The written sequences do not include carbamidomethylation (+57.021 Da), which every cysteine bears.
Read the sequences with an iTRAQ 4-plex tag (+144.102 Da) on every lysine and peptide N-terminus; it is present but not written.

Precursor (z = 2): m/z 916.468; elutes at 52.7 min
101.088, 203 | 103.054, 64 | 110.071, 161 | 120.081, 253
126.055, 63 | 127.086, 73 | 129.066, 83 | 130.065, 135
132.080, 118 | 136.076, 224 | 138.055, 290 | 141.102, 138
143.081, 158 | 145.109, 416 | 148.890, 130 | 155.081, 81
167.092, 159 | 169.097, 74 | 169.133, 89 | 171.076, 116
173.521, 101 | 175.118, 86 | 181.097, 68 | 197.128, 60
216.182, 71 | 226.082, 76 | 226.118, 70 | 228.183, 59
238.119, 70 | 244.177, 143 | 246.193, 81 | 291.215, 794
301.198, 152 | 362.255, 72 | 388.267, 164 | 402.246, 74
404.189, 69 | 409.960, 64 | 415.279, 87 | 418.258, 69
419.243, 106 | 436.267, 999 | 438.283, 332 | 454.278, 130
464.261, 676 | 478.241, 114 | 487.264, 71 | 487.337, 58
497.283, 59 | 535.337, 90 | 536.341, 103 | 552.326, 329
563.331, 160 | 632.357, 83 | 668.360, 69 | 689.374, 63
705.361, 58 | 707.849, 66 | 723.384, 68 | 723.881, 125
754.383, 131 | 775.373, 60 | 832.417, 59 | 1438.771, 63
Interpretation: VGYVSGWGQSDNFK
How sure: high, 99%
Calculated monoisotopic mass: 1830.9144 Da | Bond coverage: 8 of 13 | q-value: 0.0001 | Organism: Homo sapiens | Residues the ladder does not order: S5-Q9, S10-D11
Fragment assignments: imm(F) (120.08); imm(Y) (136.08); tag ion (145.11); a1 (216.18); b1 (244.18); y1 (291.22); b2 (301.20); a3 (436.27); y2 (438.28); b3 (464.26); a4 (535.34); y3 (552.33); b4 (563.33); b5-H2O (632.36); b6-H2O (689.37); y5 (754.38)

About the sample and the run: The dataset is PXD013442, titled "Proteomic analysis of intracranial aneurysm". The sample was prepared from Homo sapiens. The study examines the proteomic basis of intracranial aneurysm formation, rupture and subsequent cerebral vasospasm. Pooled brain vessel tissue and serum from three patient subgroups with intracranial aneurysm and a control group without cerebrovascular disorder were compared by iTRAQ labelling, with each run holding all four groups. Sample details: material: brain vessel tissue; groups in itraq mix: control and three intracranial aneurysm subgroups (pooled). The sample was digested using trypsin. How were the spectra acquired? On LTQ Orbitrap, using HCD.